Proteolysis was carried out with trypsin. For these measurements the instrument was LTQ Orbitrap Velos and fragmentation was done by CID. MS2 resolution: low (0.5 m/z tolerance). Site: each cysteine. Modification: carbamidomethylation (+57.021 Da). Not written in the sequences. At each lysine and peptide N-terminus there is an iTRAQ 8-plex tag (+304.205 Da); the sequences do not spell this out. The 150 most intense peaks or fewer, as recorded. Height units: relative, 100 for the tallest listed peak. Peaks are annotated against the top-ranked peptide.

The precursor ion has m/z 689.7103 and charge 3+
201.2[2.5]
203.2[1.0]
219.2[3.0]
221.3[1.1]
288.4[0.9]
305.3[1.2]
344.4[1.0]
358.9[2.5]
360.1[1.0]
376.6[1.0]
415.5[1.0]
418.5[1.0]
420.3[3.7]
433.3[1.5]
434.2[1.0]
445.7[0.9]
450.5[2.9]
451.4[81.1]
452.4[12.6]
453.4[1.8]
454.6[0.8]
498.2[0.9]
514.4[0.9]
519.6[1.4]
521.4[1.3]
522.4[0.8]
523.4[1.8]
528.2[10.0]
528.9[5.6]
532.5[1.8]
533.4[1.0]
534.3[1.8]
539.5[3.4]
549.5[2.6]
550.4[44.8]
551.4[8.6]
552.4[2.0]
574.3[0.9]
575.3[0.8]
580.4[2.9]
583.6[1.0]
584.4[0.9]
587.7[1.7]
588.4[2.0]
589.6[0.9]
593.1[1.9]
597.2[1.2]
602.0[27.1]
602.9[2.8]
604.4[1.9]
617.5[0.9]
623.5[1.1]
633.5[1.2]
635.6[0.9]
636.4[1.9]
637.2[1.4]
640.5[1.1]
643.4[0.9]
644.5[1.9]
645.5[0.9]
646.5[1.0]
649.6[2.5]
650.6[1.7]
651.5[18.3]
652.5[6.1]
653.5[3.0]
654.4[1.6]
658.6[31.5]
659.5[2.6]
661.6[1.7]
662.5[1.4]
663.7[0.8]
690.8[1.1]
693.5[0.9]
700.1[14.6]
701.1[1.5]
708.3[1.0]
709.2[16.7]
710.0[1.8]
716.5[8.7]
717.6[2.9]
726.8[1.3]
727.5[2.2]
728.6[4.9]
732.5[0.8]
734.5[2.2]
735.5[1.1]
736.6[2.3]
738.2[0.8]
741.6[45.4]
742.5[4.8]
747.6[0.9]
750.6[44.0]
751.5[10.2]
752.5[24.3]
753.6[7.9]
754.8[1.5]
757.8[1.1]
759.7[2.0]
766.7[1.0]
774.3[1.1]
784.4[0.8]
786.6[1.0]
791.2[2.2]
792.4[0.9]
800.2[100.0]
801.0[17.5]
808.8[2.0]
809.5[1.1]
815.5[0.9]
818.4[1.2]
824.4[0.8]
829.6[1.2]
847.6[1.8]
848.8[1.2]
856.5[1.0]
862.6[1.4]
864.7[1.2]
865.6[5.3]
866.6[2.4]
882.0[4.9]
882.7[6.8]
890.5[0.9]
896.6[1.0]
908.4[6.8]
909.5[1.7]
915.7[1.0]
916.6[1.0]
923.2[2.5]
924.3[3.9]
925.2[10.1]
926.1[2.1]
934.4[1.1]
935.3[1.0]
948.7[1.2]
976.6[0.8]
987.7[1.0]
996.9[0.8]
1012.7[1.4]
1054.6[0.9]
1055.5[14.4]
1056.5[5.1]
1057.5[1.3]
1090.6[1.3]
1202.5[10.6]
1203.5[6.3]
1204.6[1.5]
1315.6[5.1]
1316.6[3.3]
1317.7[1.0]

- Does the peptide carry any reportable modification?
  No, none.

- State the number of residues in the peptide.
  13 amino acid residues.

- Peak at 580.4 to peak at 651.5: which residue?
  The gap amounts to 71.1; the matching residue is alanine (A) at residue mass 71.0.

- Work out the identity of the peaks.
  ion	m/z
y1	451.4
b7-H2O++	528.2
y2	580.4
y3	651.5
y3 M+1	652.5
y9++	658.6
b10-H2O++	700.1
b10++	709.2
b4-H2O	734.5
b4-H2O M+1	735.5
b4	752.5
b4 M+1	753.6
b12-H2O++	800.2

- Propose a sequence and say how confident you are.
  FVNSTGYLTEAEK
ID confidence: fairly confident

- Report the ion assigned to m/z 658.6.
  Peak at m/z 658.6, assigned y9++: the last 9 residues (TGYLTEAEK), charge 2+.

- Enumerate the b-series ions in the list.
  b4 and b10.